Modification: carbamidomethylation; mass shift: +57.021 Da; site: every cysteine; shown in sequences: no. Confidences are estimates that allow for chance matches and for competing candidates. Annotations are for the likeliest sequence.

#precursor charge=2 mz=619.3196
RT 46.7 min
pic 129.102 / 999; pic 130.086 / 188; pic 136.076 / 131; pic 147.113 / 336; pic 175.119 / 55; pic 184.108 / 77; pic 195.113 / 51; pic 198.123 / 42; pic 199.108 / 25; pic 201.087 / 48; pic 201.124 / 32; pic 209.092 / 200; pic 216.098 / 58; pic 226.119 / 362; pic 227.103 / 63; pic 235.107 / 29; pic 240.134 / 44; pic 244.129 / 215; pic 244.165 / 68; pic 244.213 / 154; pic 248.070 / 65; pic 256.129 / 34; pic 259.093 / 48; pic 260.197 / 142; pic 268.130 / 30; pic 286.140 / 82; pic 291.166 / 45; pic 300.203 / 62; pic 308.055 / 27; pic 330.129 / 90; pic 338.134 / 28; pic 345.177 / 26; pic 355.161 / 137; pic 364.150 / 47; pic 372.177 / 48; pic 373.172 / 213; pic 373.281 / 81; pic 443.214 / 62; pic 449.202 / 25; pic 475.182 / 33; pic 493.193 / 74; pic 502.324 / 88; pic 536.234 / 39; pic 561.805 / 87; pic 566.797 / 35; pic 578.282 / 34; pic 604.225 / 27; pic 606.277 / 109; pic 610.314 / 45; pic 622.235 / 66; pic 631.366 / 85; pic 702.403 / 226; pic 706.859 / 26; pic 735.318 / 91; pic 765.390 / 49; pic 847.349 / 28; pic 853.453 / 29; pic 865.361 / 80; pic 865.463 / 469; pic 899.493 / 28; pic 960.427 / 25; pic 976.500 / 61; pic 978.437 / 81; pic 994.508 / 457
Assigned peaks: y1-18 129.102; y7 865.463; y8 994.508; b2-18 226.119; y1 147.113; y6 702.403; b2 244.129; b3 373.172; y1-17 130.086; y2 260.197; b3-18 355.161; imm. Y 136.076; int AEE 330.129; y4 502.324; y9^2 561.805; y5 631.366; b8 978.437; y3 373.281; b7 865.361; int EYAE 493.193; b2-17 227.103; int AEEL 443.214; y8-18 976.500; int EEL 372.177; int EE 259.093; int AE 201.087; int EYA 364.150; p-18^2 610.314; b4 536.234; int YA 235.107; b7-18 847.349; a3 345.177; b8-18 960.427
What it could be:
1) DKEYAEELIK, probability 0.99
Chemical formula: C55H88N12O20
Monoisotopic mass: 1236.6238 Da
Precursor neutral mass: 1236.625 Da
Order not shown by the fragments: none

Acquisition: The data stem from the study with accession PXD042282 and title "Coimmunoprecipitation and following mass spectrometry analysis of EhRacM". Taxon: Entamoeba histolytica HM-1:IMSS. Enzyme: trypsin. Instrument for these spectra: Orbitrap Fusion Lumos.